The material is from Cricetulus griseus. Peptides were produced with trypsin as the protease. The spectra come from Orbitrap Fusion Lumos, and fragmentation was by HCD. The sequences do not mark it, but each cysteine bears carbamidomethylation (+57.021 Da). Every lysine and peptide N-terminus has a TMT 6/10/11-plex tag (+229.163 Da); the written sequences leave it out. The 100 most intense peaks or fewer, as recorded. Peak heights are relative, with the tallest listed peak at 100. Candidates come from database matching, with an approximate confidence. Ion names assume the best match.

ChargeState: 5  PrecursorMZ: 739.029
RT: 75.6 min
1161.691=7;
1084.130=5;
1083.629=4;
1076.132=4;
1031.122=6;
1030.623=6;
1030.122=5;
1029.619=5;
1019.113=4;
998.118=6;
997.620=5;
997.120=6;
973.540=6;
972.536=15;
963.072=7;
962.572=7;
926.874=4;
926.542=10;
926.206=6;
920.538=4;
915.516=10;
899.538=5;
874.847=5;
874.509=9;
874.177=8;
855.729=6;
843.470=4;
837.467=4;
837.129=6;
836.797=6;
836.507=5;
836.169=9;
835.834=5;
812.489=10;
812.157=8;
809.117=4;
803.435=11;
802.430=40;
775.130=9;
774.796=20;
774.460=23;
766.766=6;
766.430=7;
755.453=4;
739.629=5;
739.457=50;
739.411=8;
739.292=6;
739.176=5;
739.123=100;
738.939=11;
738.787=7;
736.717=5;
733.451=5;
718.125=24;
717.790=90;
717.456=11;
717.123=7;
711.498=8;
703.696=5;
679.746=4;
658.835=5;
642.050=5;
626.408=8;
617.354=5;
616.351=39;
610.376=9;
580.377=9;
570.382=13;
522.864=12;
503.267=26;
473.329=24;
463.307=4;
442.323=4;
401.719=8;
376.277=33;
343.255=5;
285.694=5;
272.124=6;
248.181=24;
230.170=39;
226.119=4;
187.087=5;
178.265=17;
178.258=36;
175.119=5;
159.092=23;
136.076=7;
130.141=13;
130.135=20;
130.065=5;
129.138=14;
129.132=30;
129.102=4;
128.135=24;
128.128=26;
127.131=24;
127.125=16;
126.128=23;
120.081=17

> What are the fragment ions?
y1 at 376.277 | y2 at 473.329 | y5++ at 522.864 | y6++ at 580.377 | y10++ at 962.572 | y10+++ at 642.050 | y11++ at 1019.113 | y11+++ at 679.746 | y12++ at 1076.132 | y13+++ at 755.453 | y14+++ at 774.460 | y15+++ at 812.157 | y16+++ at 835.834 | y17+++ at 874.177 | y19+++ at 926.206 | b3 at 503.267 | b4 at 616.351 | b5 at 802.430 | b6 at 915.516 | b7 at 972.536 | int GVD at 272.124 | imm Y at 136.076 | imm W at 159.092 | cleaved tag at 230.170 | tag reporter at 126.128 | tag reporter at 127.125 | tag reporter at 127.131 | tag reporter at 128.128 | tag reporter at 128.135 | tag reporter at 129.132 | tag reporter at 129.138 | tag reporter at 130.135 | tag reporter at 130.141 | b4 13C at 617.354 | y14+++ 13C at 774.796 | y14+++ 13C2 at 775.130 | b5 13C at 803.435 | y15+++ 13C at 812.489 | y16+++ 13C at 836.169 | y16+++ 13C2 at 836.507 | y17+++ 13C at 874.509 | y17+++ 13C2 at 874.847 | y19+++ 13C at 926.542 | y19+++ 13C2 at 926.874 | y10++ 13C at 963.072 | b7 13C at 973.540

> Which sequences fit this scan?
GTDLWLGVDALGLNIYEKDDKLTPK
Confidence: secure

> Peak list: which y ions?
y1, y2, y5, y6, y10, y11, y12, y13, y14, y15, y16, y17 and y19.

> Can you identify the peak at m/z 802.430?
The identity of the m/z 802.430 peak is b5: the first 5 residues (GTDLW), charge 1+.